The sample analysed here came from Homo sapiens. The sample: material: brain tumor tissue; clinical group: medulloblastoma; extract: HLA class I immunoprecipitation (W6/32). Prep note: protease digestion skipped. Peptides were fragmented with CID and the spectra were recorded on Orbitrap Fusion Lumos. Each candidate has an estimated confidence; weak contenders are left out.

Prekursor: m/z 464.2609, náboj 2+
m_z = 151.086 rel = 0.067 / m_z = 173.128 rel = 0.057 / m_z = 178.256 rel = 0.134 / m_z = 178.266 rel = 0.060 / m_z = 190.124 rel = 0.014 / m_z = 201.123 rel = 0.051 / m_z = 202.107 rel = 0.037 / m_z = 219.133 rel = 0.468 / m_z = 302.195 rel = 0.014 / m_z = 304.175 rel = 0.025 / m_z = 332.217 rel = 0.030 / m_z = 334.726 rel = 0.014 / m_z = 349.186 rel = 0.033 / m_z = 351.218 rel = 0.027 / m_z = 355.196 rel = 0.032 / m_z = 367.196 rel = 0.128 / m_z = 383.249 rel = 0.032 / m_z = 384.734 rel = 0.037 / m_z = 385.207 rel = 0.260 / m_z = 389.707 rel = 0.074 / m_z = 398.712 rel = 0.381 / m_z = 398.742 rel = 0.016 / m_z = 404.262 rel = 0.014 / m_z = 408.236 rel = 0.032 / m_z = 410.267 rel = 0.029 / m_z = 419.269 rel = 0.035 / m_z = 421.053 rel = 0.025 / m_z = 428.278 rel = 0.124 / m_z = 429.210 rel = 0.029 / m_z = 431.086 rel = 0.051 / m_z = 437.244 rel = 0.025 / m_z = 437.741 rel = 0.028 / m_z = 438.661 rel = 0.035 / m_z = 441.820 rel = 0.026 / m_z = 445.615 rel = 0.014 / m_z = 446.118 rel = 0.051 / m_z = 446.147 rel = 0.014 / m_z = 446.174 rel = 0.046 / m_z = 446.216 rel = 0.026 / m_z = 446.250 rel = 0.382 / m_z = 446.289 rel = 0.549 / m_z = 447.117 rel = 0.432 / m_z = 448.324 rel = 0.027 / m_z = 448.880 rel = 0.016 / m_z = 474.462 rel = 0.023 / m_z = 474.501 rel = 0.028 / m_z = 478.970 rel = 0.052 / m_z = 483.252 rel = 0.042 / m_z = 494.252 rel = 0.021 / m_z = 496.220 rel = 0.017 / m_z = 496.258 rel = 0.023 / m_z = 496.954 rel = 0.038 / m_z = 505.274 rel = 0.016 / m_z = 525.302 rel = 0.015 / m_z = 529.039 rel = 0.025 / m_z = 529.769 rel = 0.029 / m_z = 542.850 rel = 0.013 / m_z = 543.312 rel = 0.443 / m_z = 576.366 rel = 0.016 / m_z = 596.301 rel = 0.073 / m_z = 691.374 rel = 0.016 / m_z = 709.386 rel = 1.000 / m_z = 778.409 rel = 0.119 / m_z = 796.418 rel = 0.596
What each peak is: [(219.133, "y2 +SL"), (332.217, "y3 +I"), (543.312, "y5 +PN"), (385.207, "b4"), (596.301, "b6 +PN"), (709.386, "b7 +I"), (796.418, "b8 +S"), (201.123, "y2-H2O"), (525.302, "y5-H2O"), (367.196, "b4-H2O"), (691.374, "b7-H2O"), (778.409, "b8-H2O")]
Assignment: SPSLPNISL, probability 98%
Modifications: none; Precursor error: -0.1 ppm; Intensity explained: 48%; Backbone bonds with an ion: 4 of 8; Protein match: Histone deacetylase 5 (HDAC5, Q9UQL6); Position in protein: 366-374; Organism: Homo sapiens; Precursor neutral mass: 926.507 Da; Order taken from the database: S1-L4, P5-N6